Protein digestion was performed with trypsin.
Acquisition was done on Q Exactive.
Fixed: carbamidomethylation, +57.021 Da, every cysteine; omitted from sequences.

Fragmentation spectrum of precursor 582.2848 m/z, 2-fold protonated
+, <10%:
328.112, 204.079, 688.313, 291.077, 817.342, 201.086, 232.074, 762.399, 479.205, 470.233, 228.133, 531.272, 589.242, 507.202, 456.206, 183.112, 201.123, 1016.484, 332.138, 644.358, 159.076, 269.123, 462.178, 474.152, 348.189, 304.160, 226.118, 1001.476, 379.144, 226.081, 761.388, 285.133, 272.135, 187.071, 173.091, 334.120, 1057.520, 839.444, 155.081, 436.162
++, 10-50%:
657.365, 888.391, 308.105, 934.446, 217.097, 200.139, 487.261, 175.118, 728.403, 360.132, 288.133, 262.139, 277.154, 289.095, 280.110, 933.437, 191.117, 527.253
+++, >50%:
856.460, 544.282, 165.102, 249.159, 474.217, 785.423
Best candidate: not identified
Observed mass: 1162.555 Da